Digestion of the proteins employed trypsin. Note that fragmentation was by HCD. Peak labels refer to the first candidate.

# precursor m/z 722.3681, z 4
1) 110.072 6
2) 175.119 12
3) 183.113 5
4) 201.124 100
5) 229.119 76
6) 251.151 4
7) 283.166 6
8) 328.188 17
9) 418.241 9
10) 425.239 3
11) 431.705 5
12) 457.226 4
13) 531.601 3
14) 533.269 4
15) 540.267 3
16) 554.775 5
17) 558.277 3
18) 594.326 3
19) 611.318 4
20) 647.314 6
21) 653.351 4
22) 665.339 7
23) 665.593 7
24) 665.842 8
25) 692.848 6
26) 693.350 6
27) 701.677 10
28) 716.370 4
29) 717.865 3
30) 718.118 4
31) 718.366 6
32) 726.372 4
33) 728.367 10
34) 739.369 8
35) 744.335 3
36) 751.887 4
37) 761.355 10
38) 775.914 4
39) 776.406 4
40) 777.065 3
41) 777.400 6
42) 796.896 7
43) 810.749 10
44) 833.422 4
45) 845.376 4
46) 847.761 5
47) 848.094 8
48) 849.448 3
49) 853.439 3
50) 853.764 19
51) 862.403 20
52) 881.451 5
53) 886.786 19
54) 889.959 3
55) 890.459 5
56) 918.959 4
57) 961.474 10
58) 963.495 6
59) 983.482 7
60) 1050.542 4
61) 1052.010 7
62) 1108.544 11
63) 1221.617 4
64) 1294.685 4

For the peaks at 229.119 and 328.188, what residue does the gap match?
Delta = 99.069; match: valine (V) (residue mass 99.068).

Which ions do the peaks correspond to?
imm H: 110.072
y1: 175.119
a2: 201.124
b2: 229.119
int LH: 251.151
b3: 328.188
y3: 418.241
y7(2+): 431.705
b4: 457.226
y13(3+): 531.601
y4: 533.269
b5-18: 540.267
y9(2+): 554.775
b5: 558.277
y10(2+): 611.318
y5: 647.314
b6-18: 653.351
y22(4+): 665.339
y22(4+) iso1: 665.593
y22(4+) iso2: 665.842
y11(2+): 692.848
y11(2+) iso1: 693.350
y17(3+): 701.677
b12(2+): 716.370
prec-18(4+): 717.865
prec-17(4+): 718.118
prec-17(4+) iso1: 718.366
y12(2+): 728.367
y18(3+): 739.369
y6-17: 744.335
b13(2+): 751.887
y6: 761.355
y19(3+): 777.065
y19(3+) iso1: 777.400
y13(2+): 796.896
y20(3+): 810.749
b14(2+): 833.422
y7-17: 845.376
y14(2+): 853.439
y21(3+): 853.764
y7: 862.403
y22(3+): 886.786
b15(2+): 889.959
b15(2+) iso1: 890.459
y15(2+): 918.959
y8: 961.474
b16(2+): 963.495
y16(2+): 983.482
b9: 1050.542
y17(2+): 1052.010
y9: 1108.544
y10: 1221.617
b11: 1294.685

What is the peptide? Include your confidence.
1. DLVETLLHEMIHAYLFVTNNDKDR [99%]